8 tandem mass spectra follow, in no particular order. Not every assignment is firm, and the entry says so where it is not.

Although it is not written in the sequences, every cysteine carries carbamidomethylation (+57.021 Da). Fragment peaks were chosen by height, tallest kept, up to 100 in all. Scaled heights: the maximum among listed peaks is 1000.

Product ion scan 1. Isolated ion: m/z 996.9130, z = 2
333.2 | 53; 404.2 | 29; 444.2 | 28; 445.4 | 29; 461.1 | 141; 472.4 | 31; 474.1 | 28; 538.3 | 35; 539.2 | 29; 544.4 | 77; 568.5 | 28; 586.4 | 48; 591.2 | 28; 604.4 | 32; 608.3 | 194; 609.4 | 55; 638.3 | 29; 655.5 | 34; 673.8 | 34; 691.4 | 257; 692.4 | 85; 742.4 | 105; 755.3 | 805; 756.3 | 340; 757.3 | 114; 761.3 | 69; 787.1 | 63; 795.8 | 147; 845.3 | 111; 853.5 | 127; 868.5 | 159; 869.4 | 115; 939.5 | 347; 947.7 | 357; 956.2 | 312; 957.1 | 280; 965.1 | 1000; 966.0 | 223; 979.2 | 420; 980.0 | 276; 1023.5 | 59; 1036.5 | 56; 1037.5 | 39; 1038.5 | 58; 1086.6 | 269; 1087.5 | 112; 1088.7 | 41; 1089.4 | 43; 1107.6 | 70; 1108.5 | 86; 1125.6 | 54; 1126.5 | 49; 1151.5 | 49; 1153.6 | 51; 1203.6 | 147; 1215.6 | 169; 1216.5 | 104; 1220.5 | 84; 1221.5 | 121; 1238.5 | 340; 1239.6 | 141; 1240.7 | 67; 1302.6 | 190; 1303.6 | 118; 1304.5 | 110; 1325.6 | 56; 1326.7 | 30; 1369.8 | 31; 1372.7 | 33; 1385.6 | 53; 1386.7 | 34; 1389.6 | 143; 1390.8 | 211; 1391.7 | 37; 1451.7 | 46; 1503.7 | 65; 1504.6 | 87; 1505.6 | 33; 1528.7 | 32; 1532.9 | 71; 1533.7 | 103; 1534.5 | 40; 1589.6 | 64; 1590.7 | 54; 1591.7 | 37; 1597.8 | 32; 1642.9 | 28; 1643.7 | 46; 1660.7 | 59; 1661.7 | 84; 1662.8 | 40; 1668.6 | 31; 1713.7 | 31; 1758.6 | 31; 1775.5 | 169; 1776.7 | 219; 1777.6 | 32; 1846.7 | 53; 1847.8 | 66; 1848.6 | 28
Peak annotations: y3 +DAK 333.2; y4 +A 404.2; y5 +G 461.1; y7 +MM(+31.99) 755.3; y8 +I 868.5; y9 +A 939.5; y10 +M(+15.99) 1086.6; y11 +E 1215.6; y11^2+ 608.3; y12 +S 1302.6; y13 +S 1389.6; y14 +N 1503.7; y15^2+ +S 795.8; y16^2+ +D 853.5; b6 604.4; b7 +S 691.4; b11 1125.6; b12 +I 1238.5; b15 +MM(+31.99)G 1589.6; b16 +A 1660.7; b17 +D 1775.5; b18 +A 1846.7; y5-NH3 444.2; y13-NH3 1372.7; b5-H2O 472.4; b6-H2O 586.4; b8-NH3 761.3; b10-H2O 1036.5; b11-H2O 1107.6; b11-NH3 1108.5; b12-H2O 1220.5; b12-NH3 1221.5; b16-NH3 1643.7; b17-NH3 1758.6; a14 1504.6; b7 isotope 692.4; y7 isotope 756.3; y10 isotope 1087.5; y11 isotope 1216.5; b12 isotope 1239.6; y12 isotope 1303.6; b17 isotope 1776.7; b18 isotope 1847.8
Top candidate: SSLDSNSSEM(+15.99)AIMM(+31.99)GADAK
Confidence: likely
Also possible: SSLDSNSSEM(+15.99)AIM(+31.99)MGADAK (long shot)
Too few site-determining ions to place the modification firmly.

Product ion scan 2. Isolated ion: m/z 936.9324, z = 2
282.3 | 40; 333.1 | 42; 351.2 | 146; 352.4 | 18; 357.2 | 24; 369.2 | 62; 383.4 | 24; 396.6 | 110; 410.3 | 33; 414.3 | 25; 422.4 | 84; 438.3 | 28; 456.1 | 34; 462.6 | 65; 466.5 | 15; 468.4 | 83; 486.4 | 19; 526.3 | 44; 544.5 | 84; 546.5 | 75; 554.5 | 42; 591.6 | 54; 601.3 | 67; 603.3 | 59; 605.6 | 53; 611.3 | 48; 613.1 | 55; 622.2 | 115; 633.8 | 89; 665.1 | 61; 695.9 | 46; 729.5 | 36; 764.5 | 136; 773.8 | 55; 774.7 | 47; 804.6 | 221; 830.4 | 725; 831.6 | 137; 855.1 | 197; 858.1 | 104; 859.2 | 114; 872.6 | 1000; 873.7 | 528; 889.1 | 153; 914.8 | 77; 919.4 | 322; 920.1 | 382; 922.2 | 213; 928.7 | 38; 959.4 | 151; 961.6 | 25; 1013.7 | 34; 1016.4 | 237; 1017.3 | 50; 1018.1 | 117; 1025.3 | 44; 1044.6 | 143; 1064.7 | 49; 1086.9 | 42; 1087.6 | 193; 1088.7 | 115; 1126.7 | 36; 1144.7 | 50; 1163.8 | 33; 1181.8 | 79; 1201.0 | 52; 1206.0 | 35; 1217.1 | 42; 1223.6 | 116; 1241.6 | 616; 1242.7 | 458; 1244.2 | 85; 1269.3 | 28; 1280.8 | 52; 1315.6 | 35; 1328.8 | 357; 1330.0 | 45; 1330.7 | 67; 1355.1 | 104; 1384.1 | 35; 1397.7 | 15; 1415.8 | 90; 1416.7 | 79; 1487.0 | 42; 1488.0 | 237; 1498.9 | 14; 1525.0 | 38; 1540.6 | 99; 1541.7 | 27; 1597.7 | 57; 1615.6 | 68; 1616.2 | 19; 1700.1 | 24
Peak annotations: y3 +GTR 333.1; y8 830.4; y9 +E 959.4; y10 +G 1016.4; y11 +A 1087.6; y11^2+ 544.5; y12 +G 1144.7; y13 +P 1241.6; y14 +S 1328.8; y15 +S 1415.8; y17 +EA 1615.6; y18^2+ +E 872.6; b7 729.5; b16 1540.6; y13-H2O 1223.6; y15-H2O 1397.7; b3-H2O 369.2; y8 isotope 831.6; y10 isotope 1017.3; y11 isotope 1088.7; y13 isotope 1242.7; y14 isotope 1330.0; y15 isotope 1416.7; b16 isotope 1541.7
Top candidate: KEEASSPGAGEGPAE(+14.02)EGTR
Confidence: toss-up
Also possible: KEEASSPGAGEGPAEE(+14.02)GTR (toss-up)
Too few site-determining ions to place the modification firmly.

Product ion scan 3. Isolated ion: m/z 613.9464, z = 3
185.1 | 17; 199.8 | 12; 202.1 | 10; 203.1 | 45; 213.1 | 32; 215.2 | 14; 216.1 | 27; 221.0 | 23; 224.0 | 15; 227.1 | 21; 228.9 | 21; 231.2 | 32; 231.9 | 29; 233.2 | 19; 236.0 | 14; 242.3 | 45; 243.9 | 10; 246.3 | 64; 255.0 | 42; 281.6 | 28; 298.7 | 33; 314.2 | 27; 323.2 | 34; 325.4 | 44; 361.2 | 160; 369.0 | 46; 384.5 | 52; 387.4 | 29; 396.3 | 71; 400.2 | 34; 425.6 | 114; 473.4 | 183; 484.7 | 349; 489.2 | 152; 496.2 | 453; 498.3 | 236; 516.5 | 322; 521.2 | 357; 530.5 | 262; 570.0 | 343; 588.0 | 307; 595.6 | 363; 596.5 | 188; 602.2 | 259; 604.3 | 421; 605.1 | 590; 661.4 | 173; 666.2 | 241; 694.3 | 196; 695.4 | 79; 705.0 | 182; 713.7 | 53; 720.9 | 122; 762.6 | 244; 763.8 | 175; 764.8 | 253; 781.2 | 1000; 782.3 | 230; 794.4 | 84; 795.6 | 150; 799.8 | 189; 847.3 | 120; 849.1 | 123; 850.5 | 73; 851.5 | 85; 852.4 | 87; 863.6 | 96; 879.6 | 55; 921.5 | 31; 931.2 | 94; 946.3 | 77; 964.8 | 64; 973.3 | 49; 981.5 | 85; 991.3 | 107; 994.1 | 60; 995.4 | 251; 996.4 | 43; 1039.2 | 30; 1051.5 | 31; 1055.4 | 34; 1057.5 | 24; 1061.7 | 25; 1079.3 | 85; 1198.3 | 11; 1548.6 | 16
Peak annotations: y3^2+ +YE(+14.02)K 227.1; y5 +VN 666.2; y6 +D 781.2; y8 +PI 991.3; y8^2+ 496.2; y11^2+ +SKD 661.4; y12^2+ +S 705.0; y13^2+ +D 762.6; y15^2+ +SD 863.6; b3 +GGS 202.1; b9 849.1; b9^2+ 425.6; b10 +P 946.3; b11^2+ +I 530.5; b12^2+ +D 588.0; b14^2+ +VN 694.3; b16^2+ +YE(+14.02) 847.3; b11-H2O^2+ 521.2; y6 isotope 782.3
Top candidate: GGSDDSSKDPIDVNYE(+14.02)K
Confidence: very likely
Backbone bonds with an ion: 11 of 16

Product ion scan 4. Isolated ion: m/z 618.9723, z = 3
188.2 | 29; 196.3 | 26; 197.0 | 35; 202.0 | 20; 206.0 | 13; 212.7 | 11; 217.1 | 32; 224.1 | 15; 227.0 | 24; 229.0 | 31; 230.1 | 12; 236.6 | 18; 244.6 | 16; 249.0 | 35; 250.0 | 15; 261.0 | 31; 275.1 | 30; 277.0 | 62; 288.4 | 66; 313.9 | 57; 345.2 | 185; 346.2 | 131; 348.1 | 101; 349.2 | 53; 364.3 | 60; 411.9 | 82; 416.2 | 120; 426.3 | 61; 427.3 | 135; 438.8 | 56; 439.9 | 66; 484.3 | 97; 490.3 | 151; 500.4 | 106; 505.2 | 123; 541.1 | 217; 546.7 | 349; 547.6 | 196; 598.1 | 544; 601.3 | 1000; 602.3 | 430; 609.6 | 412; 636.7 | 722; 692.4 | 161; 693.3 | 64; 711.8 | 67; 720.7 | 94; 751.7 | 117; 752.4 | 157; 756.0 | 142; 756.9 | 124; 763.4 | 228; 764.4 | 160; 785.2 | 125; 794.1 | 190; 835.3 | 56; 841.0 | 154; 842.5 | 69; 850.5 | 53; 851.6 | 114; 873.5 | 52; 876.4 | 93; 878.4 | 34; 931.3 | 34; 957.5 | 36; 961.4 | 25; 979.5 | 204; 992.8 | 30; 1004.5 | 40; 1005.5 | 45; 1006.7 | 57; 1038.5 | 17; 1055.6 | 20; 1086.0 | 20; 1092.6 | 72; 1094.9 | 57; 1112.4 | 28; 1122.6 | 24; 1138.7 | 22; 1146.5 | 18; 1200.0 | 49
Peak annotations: y2 +LR 288.4; y3 +G 345.2; y4 +A 416.2; y6 +M(+15.99)E 692.4; y7 +A 763.4; y8 +I 876.4; y8^2+ 438.8; y9 +Q 1004.5; y15^2+ 842.5; b6 752.4; b7 +V 851.6; b7^2+ 426.3; b8 +Q 979.5; b8^2+ 490.3; b9 +I 1092.6; b9^2+ 546.7; b12^2+ +AM(+15.99)E 720.7; b13^2+ +A 756.0; b15^2+ +GL 841.0; b8-H2O 961.4; y6 isotope 693.3
Top candidate: (+42.01)-EHDSQIVQIAM(+15.99)EAGLR
Confidence: likely

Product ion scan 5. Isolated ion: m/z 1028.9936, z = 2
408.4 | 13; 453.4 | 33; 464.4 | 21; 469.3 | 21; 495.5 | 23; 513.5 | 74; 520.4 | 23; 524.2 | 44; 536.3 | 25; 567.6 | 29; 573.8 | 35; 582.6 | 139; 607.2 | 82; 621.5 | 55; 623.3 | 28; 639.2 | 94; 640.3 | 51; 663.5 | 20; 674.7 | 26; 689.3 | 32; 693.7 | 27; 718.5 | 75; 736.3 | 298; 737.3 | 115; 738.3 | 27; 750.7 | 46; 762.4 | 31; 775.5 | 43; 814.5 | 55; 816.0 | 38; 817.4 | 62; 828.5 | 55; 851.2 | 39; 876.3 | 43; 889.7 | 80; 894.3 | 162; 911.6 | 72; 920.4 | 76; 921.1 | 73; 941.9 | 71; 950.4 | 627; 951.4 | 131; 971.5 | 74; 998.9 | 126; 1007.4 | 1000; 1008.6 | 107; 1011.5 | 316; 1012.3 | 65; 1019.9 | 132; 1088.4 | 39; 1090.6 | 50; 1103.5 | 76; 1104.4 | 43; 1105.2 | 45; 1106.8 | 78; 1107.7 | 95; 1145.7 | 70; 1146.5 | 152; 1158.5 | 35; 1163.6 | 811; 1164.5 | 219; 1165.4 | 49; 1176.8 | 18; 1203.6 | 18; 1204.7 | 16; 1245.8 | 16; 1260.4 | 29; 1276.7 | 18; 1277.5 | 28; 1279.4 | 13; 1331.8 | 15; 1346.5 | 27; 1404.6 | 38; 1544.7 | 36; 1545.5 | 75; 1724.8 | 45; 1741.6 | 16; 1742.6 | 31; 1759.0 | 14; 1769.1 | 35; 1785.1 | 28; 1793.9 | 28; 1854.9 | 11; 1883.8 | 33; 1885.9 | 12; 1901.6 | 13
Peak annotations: y6 663.5; y7 +S 750.7; y10 +RSN 1107.7; b6 513.5; b10 950.4; b11 +R 1106.8; y10-NH3 1090.6; b6-H2O 495.5; b9-H2O 817.4; b17-H2O 1724.8; precursor-H2O^2+ 1019.9; b10 isotope 951.4
Top candidate: (+42.01)-LTGGAAGHQDRSNSGQYPAK
Confidence: toss-up

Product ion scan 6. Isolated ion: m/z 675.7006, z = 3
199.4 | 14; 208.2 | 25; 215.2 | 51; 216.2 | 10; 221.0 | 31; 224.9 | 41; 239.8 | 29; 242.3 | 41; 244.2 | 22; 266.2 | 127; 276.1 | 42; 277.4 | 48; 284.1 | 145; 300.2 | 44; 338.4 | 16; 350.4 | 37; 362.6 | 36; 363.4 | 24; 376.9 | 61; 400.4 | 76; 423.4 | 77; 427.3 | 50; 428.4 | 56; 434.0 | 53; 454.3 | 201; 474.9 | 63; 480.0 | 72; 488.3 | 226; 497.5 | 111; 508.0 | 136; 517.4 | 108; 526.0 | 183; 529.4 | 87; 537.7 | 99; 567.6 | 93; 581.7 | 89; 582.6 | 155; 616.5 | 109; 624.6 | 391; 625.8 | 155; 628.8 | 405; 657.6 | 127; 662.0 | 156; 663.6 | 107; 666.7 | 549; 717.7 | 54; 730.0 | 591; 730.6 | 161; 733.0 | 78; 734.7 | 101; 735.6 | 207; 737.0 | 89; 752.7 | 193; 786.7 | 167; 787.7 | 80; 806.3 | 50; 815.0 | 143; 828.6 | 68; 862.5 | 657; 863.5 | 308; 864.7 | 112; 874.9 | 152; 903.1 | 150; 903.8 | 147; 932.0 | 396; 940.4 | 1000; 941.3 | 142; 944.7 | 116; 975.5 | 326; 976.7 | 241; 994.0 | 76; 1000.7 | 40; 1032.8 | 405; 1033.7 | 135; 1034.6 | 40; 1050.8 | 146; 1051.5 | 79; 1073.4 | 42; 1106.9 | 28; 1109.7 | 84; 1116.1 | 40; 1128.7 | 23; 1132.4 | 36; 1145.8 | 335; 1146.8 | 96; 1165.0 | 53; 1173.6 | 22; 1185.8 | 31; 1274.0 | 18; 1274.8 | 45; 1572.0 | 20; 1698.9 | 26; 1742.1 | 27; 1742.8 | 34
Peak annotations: y4 454.3; y5 +I 567.6; y6 +G 624.6; y7 +Q 752.7; y7^2+ 376.9; y9^2+ +LQ 497.5; y10 +G 1050.8; y10^2+ 526.0; y11^2+ +L 582.6; y18^2+ 903.1; b9 862.5; b10 +L 975.5; b11 +G 1032.8; b12 +L 1145.8; b13 +Q 1274.0; b15^2+ +QG 730.0; b16 +I 1572.0; b16^2+ 786.7; b17^2+ +G 815.0; b18 +L 1742.1; b19^2+ +H 940.4; y2-H2O 266.2; y7-H2O 734.7; y7-NH3 735.6; b5-H2O 428.4; b6-H2O 529.4; b7-H2O 616.5; b11-H2O^2+ 508.0; b13-H2O^2+ 628.8; b9 isotope 863.5; b10 isotope 976.7; b11 isotope 1033.7; b12 isotope 1146.8
Top candidate: (+26.02)-HGPAGTSVELGLQQGIGLHK
Confidence: very likely
Backbone bonds with an ion: 12 of 19

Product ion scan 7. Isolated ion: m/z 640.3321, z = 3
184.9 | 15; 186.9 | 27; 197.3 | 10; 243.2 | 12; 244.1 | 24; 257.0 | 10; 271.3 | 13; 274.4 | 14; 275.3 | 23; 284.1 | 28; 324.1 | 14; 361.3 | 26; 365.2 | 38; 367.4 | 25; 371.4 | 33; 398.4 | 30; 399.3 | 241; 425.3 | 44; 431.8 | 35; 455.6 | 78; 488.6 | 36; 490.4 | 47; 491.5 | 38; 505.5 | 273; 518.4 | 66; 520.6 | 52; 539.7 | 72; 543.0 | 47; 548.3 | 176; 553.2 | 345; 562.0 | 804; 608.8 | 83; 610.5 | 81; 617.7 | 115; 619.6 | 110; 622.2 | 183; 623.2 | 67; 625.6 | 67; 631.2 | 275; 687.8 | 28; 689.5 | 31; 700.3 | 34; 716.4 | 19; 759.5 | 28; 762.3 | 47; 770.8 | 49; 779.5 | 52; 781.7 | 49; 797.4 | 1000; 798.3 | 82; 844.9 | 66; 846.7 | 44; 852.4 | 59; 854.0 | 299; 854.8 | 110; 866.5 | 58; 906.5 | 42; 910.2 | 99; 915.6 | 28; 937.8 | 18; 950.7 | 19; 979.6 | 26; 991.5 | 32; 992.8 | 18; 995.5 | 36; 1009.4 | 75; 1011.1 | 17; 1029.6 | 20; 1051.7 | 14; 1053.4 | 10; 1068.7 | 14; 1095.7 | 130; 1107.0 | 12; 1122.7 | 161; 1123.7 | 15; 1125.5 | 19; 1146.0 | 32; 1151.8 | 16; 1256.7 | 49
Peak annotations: y5 700.3; y6 +P 797.4; y6^2+ 399.3; y7 +L 910.2; y8 +E(+14.02) 1053.4; y14^2+ 854.0; b5 553.2; b8 +NAQ 866.5; b9 +E(+14.02) 1009.4; b9^2+ 505.5; b10 +L 1122.7; b10^2+ 562.0; b11^2+ +P 610.5; y10-H2O^2+ 617.7; b9-H2O 991.5; y6 isotope 798.3; b10 isotope 1123.7
Top candidate: VLSRPNAQE(+14.02)LPSM(+15.99)YQR
Confidence: toss-up

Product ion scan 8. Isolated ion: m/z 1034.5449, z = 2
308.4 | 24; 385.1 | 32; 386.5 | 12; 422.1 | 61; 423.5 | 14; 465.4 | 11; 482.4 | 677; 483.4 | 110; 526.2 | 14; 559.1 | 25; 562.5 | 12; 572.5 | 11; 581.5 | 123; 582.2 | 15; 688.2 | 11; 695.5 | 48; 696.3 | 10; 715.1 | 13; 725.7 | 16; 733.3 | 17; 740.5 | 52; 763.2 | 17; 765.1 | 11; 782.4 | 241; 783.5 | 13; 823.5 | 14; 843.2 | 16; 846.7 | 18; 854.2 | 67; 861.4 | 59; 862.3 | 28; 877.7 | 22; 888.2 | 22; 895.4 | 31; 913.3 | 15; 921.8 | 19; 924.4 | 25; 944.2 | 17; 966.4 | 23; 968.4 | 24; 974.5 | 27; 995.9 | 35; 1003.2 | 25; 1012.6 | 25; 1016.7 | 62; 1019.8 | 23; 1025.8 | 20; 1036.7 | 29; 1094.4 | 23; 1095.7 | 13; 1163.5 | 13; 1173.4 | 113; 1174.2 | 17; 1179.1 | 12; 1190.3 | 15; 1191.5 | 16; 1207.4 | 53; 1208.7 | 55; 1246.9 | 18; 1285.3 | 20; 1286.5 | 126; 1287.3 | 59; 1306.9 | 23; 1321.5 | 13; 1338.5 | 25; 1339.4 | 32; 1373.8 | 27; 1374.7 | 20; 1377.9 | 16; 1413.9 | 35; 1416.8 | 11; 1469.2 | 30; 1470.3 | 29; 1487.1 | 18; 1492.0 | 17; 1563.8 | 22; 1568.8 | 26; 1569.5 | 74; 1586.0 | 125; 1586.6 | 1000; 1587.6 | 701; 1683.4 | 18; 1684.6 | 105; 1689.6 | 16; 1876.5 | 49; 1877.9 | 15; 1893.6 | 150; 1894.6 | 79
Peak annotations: y3 +PLR 385.1; y4 +P 482.4; y5 +V 581.5; y6 +N 695.5; y7 +S 782.4; y8 +L 895.4; y9 +A 966.4; y10 +Q 1094.4; y11 +L 1207.4; b8 861.4; b9 +L 974.5; b11 +QA 1173.4; b12 +L 1286.5; b13 +S 1373.8; b15 +NV 1586.6; b18 +PPL 1893.6; b5-H2O 559.1; b15-H2O 1568.8; b15-NH3 1569.5; y4 isotope 483.4; y6 isotope 696.3; y7 isotope 783.5; b8 isotope 862.3; b11 isotope 1174.2; b12 isotope 1287.3; b13 isotope 1374.7; b15 isotope 1587.6; b18 isotope 1894.6
Top candidate: (+42.01)-ANDYANAVLQALSNVPPLR
Confidence: very likely
Backbone bonds with an ion: 10 of 18

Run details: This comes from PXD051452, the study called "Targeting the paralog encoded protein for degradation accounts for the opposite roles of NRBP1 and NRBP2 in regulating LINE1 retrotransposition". Origin (species): Homo sapiens. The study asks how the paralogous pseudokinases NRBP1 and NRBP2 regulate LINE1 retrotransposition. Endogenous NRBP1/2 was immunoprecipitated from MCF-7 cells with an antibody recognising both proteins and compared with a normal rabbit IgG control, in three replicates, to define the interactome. Enzymatic digestion was performed using trypsin. Fragment tolerance: 0.5 m/z.